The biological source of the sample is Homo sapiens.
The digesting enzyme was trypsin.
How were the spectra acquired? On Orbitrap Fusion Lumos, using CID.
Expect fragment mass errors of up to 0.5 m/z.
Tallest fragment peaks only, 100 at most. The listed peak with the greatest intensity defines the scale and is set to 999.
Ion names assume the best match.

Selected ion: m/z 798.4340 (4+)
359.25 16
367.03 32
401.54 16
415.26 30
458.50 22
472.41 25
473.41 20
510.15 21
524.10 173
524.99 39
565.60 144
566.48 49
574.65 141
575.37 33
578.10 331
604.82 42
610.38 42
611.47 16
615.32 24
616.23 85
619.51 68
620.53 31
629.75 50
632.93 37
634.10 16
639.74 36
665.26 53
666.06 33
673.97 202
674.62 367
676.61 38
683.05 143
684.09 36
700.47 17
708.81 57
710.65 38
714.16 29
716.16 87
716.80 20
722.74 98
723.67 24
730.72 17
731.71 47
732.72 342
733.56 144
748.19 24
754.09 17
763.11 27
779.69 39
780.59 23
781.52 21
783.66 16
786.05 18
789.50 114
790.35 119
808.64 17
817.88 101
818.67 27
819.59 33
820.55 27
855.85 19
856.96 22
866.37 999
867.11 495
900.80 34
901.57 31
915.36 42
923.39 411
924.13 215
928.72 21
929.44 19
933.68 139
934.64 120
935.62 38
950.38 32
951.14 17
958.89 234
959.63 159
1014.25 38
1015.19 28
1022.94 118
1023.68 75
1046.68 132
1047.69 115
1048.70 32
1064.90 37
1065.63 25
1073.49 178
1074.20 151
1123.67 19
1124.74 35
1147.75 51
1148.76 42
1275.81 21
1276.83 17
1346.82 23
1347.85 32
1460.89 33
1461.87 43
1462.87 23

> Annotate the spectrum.
683.05 (y9++); 817.88 (y12++ +GIV); 866.37 (y13++ +P); 578.10 (y13+++); 923.39 (y14++ +N); 958.89 (y15++ +A); 1022.94 (y16++ +Q); 1073.49 (y17++ +T); 716.16 (y17+++); 472.41 (b2+ +(tmt)-EI); 619.51 (b3+ +F); 819.59 (b5+ +IS); 933.68 (b6+ +N); 1046.68 (b7+ +I); 524.10 (b7++); 1147.75 (b8+ +T); 574.65 (b8++); 1275.81 (b9+ +Q); 1460.89 (b11+ +AN); 779.69 (b12++ +P); 673.97 (b10++ or y9-H2O++); 732.72 (b4+ or y10++); 620.53 (b3+ 13C); 1148.76 (b8+ 13C); 1276.83 (b9+ 13C)

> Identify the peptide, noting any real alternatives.
(tmt)-EIFISNITQANPGIVTC(cam)LENHPHK(tmt), probability 0.99

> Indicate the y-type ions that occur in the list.
y9, y12, y13, y14, y15, y16 and y17.

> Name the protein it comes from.
Ubiquitin-like modifier-activating enzyme 6 (UBA6, A0AVT1), residues 215 to 238.

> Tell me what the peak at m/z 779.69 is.
m/z: 779.69 | Ion: b12++ | Description: the first 12 residues (EIFISNITQANP), charge 2+

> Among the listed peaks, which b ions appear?
b2, b3, b5, b6, b7, b8, b9, b11 and b12.